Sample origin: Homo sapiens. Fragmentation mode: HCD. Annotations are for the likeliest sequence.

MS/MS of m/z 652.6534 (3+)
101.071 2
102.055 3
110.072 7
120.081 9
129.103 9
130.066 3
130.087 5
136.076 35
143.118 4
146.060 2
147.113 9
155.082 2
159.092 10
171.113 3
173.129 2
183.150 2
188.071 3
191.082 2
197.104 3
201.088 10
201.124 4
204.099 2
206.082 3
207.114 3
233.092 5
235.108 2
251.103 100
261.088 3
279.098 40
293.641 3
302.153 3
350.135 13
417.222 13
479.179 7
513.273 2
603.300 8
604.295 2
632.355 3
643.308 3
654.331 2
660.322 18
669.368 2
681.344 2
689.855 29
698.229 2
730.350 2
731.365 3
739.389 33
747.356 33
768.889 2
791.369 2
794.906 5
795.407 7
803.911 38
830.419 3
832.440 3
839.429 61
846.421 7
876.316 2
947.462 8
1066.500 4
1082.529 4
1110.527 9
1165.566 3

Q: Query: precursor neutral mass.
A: 1954.938 Da, the result of (m/z minus 1.00728) times 3.

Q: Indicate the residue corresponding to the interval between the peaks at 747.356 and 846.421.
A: Peak-to-peak difference 99.065; matches valine (V), residue mass 99.068.

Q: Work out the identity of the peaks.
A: y_2 (204.099) | y_4 (417.222) | y_5 (603.300) | y_5++ (302.153) | y_6 (660.322) | y_7 (747.356) | y_8 (846.421) | y_10 (1066.500) | y_13++ (689.855) | y_14++ (739.389) | y_15++ (803.911) | y_16++ (839.429) | b_2 (279.098) | b_3 (350.135) | b_4 (479.179) | b_7 (791.369) | b_9 (947.462) | b_10 (1110.527) | y_5-NH3++ (293.641) | y_13-NH3++ (681.344) | y_15-H2O++ (794.906) | y_16-H2O++ (830.419) | b_2-H2O (261.088) | a_2 (251.103) | a_10 (1082.529) | internal-AE (201.088) | internal-YA-CO (207.114) | internal-YA (235.108) | imm E (102.055) | imm Y (136.076) | imm W (159.092) | y_15-H2O++ isotope (795.407)

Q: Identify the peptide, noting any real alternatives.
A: {"DYAEVGRVGYVSGWGRNA": 0.99}

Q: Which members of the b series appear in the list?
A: b2, b3, b4, b7, b9 and b10.